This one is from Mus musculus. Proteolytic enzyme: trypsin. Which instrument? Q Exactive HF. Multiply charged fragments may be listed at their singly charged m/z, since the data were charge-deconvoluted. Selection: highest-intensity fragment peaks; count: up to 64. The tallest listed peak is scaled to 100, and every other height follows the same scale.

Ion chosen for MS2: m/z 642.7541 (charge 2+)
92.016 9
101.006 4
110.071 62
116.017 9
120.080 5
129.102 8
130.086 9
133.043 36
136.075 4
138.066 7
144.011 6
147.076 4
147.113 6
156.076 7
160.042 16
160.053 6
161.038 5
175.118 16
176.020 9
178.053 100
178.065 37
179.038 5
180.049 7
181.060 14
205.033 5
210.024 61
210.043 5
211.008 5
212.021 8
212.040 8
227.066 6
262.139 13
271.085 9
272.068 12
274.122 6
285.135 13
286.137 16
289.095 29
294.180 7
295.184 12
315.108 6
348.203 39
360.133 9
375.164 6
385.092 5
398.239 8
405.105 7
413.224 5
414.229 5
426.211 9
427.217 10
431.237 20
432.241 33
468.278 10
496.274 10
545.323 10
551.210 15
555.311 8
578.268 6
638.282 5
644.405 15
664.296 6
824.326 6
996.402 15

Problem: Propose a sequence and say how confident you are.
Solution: C(cam)QATC(cam)LC(cam)EDK
How sure: 99%

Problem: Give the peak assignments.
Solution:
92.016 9 ?
101.006 4 ?
110.071 62 ?
116.017 9 ?
120.080 5 ?
129.102 8 y(1)-H2O
130.086 9 y(1)-NH3
133.043 36 a(1)
136.075 4 ?
138.066 7 ?
144.011 6 ?
147.076 4 ?
147.113 6 y(1)
156.076 7 ?
160.042 16 ?
160.053 6 ?
161.038 5 ?
175.118 16 ?
176.020 9 ?
178.053 100 ?
178.065 37 ?
179.038 5 ?
180.049 7 ?
181.060 14 ?
205.033 5 ?
210.024 61 ?
210.043 5 ?
211.008 5 ?
212.021 8 ?
212.040 8 ?
227.066 6 ?
262.139 13 y(2)
271.085 9 b(2)-H2O
272.068 12 b(2)-NH3
274.122 6 ?
285.135 13 ?
286.137 16 ?
289.095 29 b(2)
294.180 7 ?
295.184 12 ?
315.108 6 ?
348.203 39 ?
360.133 9 b(3)
375.164 6 ?
385.092 5 ?
398.239 8 ?
405.105 7 ?
413.224 5 ?
414.229 5 ?
426.211 9 ?
427.217 10 ?
431.237 20 ?
432.241 33 ?
468.278 10 ?
496.274 10 ?
545.323 10 ?
551.210 15 y(4)
555.311 8 ?
578.268 6 ?
638.282 5 ?
644.405 15 ?
664.296 6 y(5)
824.326 6 y(6)
996.402 15 y(8)

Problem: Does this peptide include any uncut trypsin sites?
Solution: Count: 0.

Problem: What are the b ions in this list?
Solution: b2 and b3.

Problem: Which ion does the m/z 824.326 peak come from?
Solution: The ion y(6) gives the peak at m/z 824.326; it corresponds to the last 6 residues (CLCEDK), charge 1+.

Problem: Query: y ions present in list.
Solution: y1, y2, y4, y5, y6 and y8.